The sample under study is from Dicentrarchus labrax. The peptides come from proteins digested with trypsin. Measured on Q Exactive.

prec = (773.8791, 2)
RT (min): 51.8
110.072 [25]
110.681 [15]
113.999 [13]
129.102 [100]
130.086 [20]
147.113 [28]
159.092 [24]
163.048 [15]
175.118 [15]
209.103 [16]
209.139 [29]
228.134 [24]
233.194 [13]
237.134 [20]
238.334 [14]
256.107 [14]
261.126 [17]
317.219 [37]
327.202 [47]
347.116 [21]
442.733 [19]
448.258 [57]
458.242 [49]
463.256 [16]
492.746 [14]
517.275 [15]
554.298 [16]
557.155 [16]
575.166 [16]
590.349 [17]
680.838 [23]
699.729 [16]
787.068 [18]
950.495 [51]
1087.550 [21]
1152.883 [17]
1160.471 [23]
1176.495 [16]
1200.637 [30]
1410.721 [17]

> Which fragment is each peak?
110.072 immonium H, 129.102 y(1)-H2O, 130.086 y(1)-NH3, 147.113 y(1), 159.092 immonium W, 347.116 b(2), 590.349 y(5), 680.838 y(11) 2+, 950.495 y(8), 1087.550 y(9), 1200.637 y(10)

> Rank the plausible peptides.
WC[Carbamidomethyl]LHSIC[Carbamidomethyl]SDLKK (confidence 99%)

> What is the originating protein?
Group XIIB secretory phospholipase A2-like protein (PLA2G12B, A0A172EAM2), residues 153 to 164.

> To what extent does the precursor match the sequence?
That is an error of +0.3 ppm, since the calculated m/z is 773.8789.